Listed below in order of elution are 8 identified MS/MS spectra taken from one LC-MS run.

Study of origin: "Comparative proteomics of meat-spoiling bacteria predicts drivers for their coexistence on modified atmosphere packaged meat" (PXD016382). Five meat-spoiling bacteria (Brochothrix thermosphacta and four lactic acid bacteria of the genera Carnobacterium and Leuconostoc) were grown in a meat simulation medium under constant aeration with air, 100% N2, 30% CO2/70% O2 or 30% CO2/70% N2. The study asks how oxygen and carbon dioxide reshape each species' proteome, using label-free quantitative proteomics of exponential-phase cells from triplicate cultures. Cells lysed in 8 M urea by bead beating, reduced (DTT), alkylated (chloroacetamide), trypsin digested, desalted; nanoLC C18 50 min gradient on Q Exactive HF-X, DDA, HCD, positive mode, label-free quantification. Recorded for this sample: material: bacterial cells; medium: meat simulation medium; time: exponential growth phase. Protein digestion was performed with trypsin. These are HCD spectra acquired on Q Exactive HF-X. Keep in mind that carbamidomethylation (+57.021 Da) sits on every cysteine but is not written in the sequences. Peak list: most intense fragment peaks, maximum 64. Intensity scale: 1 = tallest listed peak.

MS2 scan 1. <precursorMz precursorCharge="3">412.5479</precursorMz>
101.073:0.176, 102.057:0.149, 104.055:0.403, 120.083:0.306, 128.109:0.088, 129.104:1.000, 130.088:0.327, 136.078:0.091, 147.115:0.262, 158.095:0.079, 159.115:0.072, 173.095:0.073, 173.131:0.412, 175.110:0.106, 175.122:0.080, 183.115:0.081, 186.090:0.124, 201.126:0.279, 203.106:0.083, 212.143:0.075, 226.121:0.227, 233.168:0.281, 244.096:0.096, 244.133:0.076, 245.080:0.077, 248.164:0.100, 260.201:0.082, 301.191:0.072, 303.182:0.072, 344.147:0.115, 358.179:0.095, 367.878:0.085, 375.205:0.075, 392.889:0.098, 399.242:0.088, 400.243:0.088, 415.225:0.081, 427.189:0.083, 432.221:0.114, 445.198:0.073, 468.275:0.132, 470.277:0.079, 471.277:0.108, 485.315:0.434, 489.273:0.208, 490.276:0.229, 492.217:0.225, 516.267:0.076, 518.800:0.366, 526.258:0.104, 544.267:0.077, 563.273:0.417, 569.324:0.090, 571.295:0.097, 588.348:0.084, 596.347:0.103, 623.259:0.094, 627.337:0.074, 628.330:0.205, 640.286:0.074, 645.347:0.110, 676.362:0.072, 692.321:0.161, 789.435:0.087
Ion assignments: 147.115 = y1 +K, 260.201 = y2 +L, 485.315 = y4 +PQ, 492.217 = b4, 623.259 = b5 +M, 129.104 = y1-H2O, 130.088 = y1-NH3, 596.347 = y5-NH3, 212.143 = b2-CH4SO, 101.073 = immonium Q, 102.057 = immonium E, 104.055 = immonium M
Best candidate: KM(+15.99)SEMQPQLK (confidence 0.90) / KMSEM(+15.99)QPQLK (confidence 0.10)
Elemental formula: C51H90N14O17S2 | Error: +13.6 ppm | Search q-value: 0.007

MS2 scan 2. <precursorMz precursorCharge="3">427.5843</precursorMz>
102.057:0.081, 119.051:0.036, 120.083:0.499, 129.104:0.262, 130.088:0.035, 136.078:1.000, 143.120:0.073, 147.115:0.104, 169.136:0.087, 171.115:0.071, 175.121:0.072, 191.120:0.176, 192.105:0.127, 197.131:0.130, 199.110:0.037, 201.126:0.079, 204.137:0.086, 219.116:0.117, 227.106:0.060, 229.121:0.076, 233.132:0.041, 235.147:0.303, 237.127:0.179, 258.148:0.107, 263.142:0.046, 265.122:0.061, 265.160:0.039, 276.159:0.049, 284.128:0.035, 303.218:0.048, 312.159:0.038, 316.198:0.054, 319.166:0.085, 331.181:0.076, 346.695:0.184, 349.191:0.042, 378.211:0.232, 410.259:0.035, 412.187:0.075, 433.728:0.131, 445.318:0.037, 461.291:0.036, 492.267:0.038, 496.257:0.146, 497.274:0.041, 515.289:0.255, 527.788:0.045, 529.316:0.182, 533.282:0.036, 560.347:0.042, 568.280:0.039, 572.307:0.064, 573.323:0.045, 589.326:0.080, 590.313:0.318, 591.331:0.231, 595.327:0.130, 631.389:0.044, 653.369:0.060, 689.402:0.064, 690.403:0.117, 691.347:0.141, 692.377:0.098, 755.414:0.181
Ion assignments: 147.115 = y1 +K, 204.137 = y2 +G, 319.166 = y3 +D, 515.289 = y5 +PV, 258.148 = y5++, 653.369 = b6, 129.104 = y1-H2O, 130.088 = y1-NH3, 497.274 = y5-H2O, 102.057 = immonium E
Best candidate: IKPGEQIPVDGK (confidence 0.90)
Elemental formula: C57H97N15O18 | Error: +13.6 ppm | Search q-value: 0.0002

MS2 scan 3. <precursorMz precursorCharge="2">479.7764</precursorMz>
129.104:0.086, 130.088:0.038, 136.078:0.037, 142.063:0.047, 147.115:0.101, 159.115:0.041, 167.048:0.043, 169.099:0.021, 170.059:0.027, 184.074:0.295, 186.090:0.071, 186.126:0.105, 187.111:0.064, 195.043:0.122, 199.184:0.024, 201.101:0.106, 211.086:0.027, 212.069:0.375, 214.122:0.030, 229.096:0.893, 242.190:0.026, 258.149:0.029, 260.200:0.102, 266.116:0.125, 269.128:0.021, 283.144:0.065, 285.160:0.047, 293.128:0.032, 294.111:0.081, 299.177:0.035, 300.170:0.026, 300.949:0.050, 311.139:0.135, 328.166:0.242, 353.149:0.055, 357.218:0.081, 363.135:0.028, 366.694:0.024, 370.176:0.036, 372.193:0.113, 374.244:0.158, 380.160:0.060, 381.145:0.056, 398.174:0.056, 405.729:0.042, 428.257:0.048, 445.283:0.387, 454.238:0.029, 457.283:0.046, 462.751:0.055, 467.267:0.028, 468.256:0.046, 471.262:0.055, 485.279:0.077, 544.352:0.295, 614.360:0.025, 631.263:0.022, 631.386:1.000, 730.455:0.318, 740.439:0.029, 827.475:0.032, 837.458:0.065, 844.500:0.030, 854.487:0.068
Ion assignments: 147.115 = y1 +K, 260.200 = y2 +L, 374.244 = y3 +N, 445.283 = y4 +A, 544.352 = y5 +V, 631.386 = y6 +S, 730.455 = y7 +V, 844.500 = y8 +N, 229.096 = b2 +NN, 328.166 = b3 +V, 129.104 = y1-H2O, 130.088 = y1-NH3, 242.190 = y2-H2O, 357.218 = y3-NH3, 428.257 = y4-NH3, 614.360 = y6-NH3, 827.475 = y8-NH3, 211.086 = b2-H2O, 212.069 = b2-NH3, 311.139 = b3-NH3, 398.174 = b4-NH3, 201.101 = a2, 300.170 = a3, 471.262 = precursor-NH3++, 159.115 = internal VS-CO, 169.099 = internal VS-H2O, 186.090 = internal AN, 186.126 = internal NV-CO, 187.111 = internal VS, 214.122 = internal NV, 258.149 = internal SVA, 285.160 = internal VAN, 299.177 = internal ANL, 372.193 = internal SVAN
Best candidate: NNVSVANLK (confidence 0.99)
Elemental formula: C40H71N13O14 | Error: +14.5 ppm | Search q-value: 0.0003

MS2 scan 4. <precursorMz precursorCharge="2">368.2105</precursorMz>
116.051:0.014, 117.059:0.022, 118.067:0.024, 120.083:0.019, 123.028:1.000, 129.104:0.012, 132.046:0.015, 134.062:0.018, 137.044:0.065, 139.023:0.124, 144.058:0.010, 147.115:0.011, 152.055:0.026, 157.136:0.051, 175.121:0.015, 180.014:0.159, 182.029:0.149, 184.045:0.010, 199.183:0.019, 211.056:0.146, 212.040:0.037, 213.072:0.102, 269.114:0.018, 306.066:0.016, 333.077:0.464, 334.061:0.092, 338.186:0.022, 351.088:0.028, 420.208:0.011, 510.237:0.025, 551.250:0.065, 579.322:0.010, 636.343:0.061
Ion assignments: 147.115 = y1 +K, 579.322 = y5, 636.343 = y6 +G, 129.104 = a2, 120.083 = immonium F
Best candidate: VGADFVK (confidence 0.90)
Elemental formula: C34H54N8O10 | Error: +13.8 ppm | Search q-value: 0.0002

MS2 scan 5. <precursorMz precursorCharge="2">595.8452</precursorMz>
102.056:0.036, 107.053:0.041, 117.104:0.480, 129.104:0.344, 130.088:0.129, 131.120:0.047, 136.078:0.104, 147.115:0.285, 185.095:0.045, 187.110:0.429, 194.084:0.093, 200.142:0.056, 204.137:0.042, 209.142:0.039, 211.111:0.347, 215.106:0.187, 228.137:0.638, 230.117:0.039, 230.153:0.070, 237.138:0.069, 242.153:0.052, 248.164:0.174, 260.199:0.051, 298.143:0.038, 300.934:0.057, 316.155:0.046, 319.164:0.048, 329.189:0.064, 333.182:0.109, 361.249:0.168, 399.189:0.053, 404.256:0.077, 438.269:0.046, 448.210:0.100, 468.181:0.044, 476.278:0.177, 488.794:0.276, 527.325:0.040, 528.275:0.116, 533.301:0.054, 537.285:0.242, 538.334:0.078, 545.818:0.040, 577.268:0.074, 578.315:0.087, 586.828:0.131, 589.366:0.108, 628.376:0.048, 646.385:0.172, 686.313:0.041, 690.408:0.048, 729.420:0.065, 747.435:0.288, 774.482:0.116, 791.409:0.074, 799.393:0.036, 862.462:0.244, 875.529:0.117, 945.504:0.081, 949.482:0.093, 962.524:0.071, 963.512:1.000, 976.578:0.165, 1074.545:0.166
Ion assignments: 147.115 = y1 +K, 248.164 = y2 +T, 404.256 = y4 +GV, 533.301 = y5 +E, 646.385 = y6 +L, 774.482 = y7 +K, 875.529 = y8 +T, 438.269 = y8++, 976.578 = y9 +T, 488.794 = y9++, 538.334 = y10++ +V, 215.106 = b2 +DV, 316.155 = b3 +T, 129.104 = y1-H2O, 130.088 = y1-NH3, 230.153 = y2-H2O, 628.376 = y6-H2O, 298.143 = b3-H2O, 399.189 = b4-H2O, 528.275 = b5-NH3, 187.110 = a2, 102.056 = immonium E
Best candidate: DVTTKLEGVTK (confidence 0.99)
Elemental formula: C51H91N13O19 | Error: +17.1 ppm | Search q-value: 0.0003

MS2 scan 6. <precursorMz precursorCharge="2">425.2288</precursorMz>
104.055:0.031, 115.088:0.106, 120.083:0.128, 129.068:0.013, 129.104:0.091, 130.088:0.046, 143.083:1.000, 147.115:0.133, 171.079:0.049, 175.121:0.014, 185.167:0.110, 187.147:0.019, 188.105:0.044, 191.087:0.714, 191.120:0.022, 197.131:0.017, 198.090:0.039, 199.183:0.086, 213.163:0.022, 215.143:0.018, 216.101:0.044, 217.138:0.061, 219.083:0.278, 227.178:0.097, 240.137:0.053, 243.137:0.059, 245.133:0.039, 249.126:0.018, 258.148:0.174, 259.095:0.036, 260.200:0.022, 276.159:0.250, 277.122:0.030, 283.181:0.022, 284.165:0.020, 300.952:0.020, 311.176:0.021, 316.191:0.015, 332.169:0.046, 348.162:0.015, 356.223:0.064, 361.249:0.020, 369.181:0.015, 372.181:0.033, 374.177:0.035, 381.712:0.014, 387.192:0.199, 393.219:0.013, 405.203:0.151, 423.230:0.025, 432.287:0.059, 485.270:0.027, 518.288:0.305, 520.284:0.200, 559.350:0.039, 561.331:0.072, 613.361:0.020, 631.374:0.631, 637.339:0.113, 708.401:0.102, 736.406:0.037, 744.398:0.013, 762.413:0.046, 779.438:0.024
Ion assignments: 147.115 = y1 +K, 276.159 = y2 +E, 405.203 = y3 +E, 518.288 = y4 +L, 631.374 = y5 +L, 316.191 = y5++, 762.413 = y6 +M, 381.712 = y6++, 219.083 = b2 +SM, 332.169 = b3 +L, 129.104 = y1-H2O, 130.088 = y1-NH3, 258.148 = y2-H2O, 387.192 = y3-H2O, 613.361 = y5-H2O, 744.398 = y6-H2O, 191.087 = a2, 199.183 = internal LL-CO, 215.143 = internal LE-CO, 217.138 = internal ML-CO, 227.178 = internal LL, 243.137 = internal LE, 245.133 = internal ML, 259.095 = internal EE, 356.223 = internal LLE, 372.181 = internal LEE, 485.270 = internal LLEE, 104.055 = immonium M
Best candidate: SMLLEEK (confidence 0.99)
Elemental formula: C36H64N8O13S | Error: +13.7 ppm | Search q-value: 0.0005
Probable co-eluting peptide: AAFEATLK, charge 2, m/z 425.74; its peaks: 143.083 = b2, 260.200 = y2, 361.249 = y3, 432.287 = y4, 561.331 = y5, 708.401 = y6, 779.438 = y7

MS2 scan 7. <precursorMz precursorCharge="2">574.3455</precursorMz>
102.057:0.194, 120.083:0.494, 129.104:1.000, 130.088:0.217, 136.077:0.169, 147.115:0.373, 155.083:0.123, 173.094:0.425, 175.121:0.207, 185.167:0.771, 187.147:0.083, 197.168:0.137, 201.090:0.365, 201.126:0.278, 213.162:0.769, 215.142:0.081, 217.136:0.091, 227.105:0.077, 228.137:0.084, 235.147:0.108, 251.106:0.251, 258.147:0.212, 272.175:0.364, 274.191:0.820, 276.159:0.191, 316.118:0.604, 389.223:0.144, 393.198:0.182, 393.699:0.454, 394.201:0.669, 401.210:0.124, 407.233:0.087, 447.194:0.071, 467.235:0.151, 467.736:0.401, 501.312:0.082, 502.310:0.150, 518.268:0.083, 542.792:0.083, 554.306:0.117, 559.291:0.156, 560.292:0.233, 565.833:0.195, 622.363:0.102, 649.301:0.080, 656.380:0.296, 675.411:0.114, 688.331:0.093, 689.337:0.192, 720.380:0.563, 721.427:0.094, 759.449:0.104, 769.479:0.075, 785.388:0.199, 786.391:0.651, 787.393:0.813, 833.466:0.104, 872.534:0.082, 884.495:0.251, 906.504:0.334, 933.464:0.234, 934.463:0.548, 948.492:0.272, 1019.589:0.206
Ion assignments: 147.115 = y1 +K, 276.159 = y2 +E, 906.504 = y7, 1019.589 = y8 +I, 759.449 = b6, 872.534 = b7 +I, 129.104 = y1-H2O, 130.088 = y1-NH3, 258.147 = y2-H2O, 565.833 = precursor-NH3++, 102.057 = immonium E, 120.083 = immonium F
Best candidate: KIEQFLIEK (confidence 0.90)
Elemental formula: C54H90N12O15 | Error: +10.1 ppm | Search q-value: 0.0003
Probable co-eluting peptide: AEDIM(+15.99)ALDVR, charge 2, m/z 574.79; its peaks: 175.121 = y1, 201.090 = b2, 274.191 = y2, 316.118 = b3, 720.380 = y6, 833.466 = y7, 948.492 = y8

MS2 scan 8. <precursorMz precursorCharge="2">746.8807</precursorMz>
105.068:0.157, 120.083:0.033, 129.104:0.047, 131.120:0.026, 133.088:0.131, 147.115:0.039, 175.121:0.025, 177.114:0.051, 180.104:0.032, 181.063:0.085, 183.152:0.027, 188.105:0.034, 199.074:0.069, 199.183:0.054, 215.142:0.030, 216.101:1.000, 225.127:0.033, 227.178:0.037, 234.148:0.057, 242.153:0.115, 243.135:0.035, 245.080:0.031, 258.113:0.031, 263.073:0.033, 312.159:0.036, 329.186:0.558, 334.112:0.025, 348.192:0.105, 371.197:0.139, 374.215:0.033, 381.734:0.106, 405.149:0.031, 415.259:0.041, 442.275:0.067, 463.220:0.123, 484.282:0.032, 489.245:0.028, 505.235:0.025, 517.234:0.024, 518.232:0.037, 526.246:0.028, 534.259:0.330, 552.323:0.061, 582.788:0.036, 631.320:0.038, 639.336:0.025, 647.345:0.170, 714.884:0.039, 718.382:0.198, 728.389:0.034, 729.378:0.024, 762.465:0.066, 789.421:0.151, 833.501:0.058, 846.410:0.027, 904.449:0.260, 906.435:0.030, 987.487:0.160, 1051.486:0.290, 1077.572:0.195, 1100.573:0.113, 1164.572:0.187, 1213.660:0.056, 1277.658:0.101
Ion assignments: 147.115 = y1 +K, 234.148 = y2 +S, 348.192 = y3 +N, 463.220 = y4 +D, 534.259 = y5 +A, 647.345 = y6 +I, 718.382 = y7 +A, 789.421 = y8 +A, 904.449 = y9 +D, 1051.486 = y10 +M(+15.99), 526.246 = y10++, 1164.572 = y11 +L, 582.788 = y11++, 1277.658 = y12 +L, 639.336 = y12++, 216.101 = b2 +SQ, 329.186 = b3 +L, 442.275 = b4 +L, 846.410 = b8, 129.104 = y1-H2O, 517.234 = y5-NH3, 987.487 = y10-CH4SO, 1100.573 = y11-CH4SO, 1213.660 = y12-CH4SO, 199.074 = b2-NH3, 312.159 = b3-NH3, 188.105 = a2, 714.884 = precursor-CH4SO++, 199.183 = internal LL-CO, 227.178 = internal LL, 242.153 = internal QL, 258.113 = internal DAA, 263.073 = internal M(+15.99)D, 334.112 = internal M(+15.99)DA, 371.197 = internal DAAI, 374.215 = internal LLM(+15.99), 405.149 = internal M(+15.99)DAA, 489.245 = internal LLM(+15.99)D
Best candidate: SQLLM(+15.99)DAAIADNSK (confidence 0.99)
Elemental formula: C61H105N17O24S | Error: +15.4 ppm | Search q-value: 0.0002